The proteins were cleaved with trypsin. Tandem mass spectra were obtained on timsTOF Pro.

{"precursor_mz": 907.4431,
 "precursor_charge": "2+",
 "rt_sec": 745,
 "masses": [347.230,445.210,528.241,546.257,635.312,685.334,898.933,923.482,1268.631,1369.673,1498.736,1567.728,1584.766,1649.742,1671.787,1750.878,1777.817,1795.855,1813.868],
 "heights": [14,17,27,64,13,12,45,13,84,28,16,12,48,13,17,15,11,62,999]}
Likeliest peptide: AASSQTPTM[Oxidation]C[Propionamide]TTTVTVK [0.35]
Peak annotations:
| m/z | ion |
|---|---|
| 347.230 | y3 |
| 923.482 | y8 |
| 1268.631 | y11 |
| 1369.673 | y12 |
| 685.334 | y12^2 |
| 1584.766 | y14 |
| 1671.787 | y15 |
| 445.210 | b5 |
| 546.257 | b6 |
| 1567.728 | y14-NH3 |
| 528.241 | b6-H2O |
| 1649.742 | b16-H2O |
| 898.933 | prec-NH3^2 |
| 1813.868 | prec |